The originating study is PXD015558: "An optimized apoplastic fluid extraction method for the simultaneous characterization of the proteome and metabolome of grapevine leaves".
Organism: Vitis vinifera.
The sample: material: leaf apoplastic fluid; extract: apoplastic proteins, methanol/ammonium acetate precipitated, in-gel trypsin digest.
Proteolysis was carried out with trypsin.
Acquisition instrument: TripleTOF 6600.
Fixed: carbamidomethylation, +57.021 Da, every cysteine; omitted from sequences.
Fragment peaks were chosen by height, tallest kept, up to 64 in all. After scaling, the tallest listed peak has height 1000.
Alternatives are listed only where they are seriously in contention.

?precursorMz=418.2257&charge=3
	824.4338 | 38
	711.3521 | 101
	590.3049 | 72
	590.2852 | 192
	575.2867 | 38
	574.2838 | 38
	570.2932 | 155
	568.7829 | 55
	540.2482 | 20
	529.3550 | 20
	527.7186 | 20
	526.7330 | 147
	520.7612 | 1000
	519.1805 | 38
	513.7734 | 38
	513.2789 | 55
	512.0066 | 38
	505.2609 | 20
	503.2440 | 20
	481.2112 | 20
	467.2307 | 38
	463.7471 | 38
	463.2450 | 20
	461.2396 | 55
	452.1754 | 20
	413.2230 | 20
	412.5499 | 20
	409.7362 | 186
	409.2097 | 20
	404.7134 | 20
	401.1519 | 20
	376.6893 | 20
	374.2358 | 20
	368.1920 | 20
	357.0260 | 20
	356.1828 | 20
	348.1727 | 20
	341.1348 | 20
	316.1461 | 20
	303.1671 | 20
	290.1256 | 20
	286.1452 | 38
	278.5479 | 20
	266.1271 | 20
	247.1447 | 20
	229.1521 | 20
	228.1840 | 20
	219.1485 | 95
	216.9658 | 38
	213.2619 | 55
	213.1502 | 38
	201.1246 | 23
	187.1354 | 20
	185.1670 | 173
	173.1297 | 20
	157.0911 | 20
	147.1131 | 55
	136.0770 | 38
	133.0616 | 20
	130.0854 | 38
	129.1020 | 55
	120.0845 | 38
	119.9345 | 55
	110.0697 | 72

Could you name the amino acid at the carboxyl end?
K, lysine.

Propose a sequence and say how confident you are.
LVDTLHQNGQK 99%

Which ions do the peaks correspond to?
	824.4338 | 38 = y7
	711.3521 | 101 = y6
	590.3049 | 72 = ?
	590.2852 | 192 = ?
	575.2867 | 38 = ?
	574.2838 | 38 = y5
	570.2932 | 155 = y10^2
	568.7829 | 55 = ?
	540.2482 | 20 = ?
	529.3550 | 20 = ?
	527.7186 | 20 = ?
	526.7330 | 147 = ?
	520.7612 | 1000 = y9^2
	519.1805 | 38 = ?
	513.7734 | 38 = ?
	513.2789 | 55 = ?
	512.0066 | 38 = ?
	505.2609 | 20 = ?
	503.2440 | 20 = ?
	481.2112 | 20 = ?
	467.2307 | 38 = internal-DTLH
	463.7471 | 38 = ?
	463.2450 | 20 = y8^2
	461.2396 | 55 = b8^2
	452.1754 | 20 = ?
	413.2230 | 20 = ?
	412.5499 | 20 = p-NH3^3
	409.7362 | 186 = ?
	409.2097 | 20 = ?
	404.7134 | 20 = ?
	401.1519 | 20 = ?
	376.6893 | 20 = ?
	374.2358 | 20 = ?
	368.1920 | 20 = ?
	357.0260 | 20 = ?
	356.1828 | 20 = y6^2
	348.1727 | 20 = ?
	341.1348 | 20 = ?
	316.1461 | 20 = internal-VDT
	303.1671 | 20 = ?
	290.1256 | 20 = ?
	286.1452 | 38 = ?
	278.5479 | 20 = ?
	266.1271 | 20 = internal-HQ
	247.1447 | 20 = ?
	229.1521 | 20 = ?
	228.1840 | 20 = ?
	219.1485 | 95 = ?
	216.9658 | 38 = ?
	213.2619 | 55 = ?
	213.1502 | 38 = ?
	201.1246 | 23 = ?
	187.1354 | 20 = ?
	185.1670 | 173 = a2
	173.1297 | 20 = ?
	157.0911 | 20 = ?
	147.1131 | 55 = y1
	136.0770 | 38 = ?
	133.0616 | 20 = ?
	130.0854 | 38 = y1-NH3
	129.1020 | 55 = y1-H2O
	120.0845 | 38 = ?
	119.9345 | 55 = ?
	110.0697 | 72 = imm. H